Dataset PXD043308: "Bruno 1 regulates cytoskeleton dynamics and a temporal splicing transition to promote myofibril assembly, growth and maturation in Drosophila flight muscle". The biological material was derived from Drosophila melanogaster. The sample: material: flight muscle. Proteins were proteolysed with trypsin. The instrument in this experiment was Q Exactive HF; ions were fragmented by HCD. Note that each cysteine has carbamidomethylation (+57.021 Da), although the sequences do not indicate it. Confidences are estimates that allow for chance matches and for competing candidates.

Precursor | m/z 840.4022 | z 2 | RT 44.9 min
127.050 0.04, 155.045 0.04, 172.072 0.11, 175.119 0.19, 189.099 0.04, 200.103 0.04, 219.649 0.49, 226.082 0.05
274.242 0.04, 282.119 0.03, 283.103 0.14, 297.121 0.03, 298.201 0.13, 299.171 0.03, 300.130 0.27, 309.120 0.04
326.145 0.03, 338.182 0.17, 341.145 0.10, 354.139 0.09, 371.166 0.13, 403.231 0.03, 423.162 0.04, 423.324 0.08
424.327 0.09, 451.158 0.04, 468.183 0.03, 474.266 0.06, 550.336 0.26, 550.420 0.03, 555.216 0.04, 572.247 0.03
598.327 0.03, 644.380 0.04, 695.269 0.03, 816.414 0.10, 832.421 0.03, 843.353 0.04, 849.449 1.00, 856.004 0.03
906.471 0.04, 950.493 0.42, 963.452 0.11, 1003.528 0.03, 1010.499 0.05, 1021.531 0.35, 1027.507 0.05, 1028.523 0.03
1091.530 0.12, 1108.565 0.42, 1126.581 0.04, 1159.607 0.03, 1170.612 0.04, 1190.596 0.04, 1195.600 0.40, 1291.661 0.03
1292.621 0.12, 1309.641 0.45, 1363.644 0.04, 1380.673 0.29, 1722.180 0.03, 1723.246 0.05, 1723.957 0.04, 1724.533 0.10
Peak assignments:
* 175.119 = y1
* 338.182 = y2
* 550.336 = y4
* 849.449 = y7
* 950.493 = y8
* 1021.531 = y9
* 1108.565 = y10
* 1195.600 = y11
* 1309.641 = y12
* 1380.673 = y13
* 172.072 = b2
* 300.130 = b3
* 371.166 = b4
* 572.247 = b6
* 832.421 = y7-NH3
* 1003.528 = y9-H2O
* 1091.530 = y10-NH3
* 1292.621 = y12-NH3
* 1363.644 = y13-NH3
* 155.045 = b2-NH3
* 282.119 = b3-H2O
* 283.103 = b3-NH3
* 354.139 = b4-NH3
* 468.183 = b5-NH3
* 555.216 = b6-NH3
* 200.103 = int. QA
Candidates, best first:
#1 GNQANSSATPSDLVYR, probability 0.99
Mods: none
Chemical formula: C69H110N22O27
Calculated mass: 1678.7911 Da
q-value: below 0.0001
Precursor neutral mass: 1678.790 Da
Order not fixed by the main ion series: G1-N2, P10-D12, L13-V14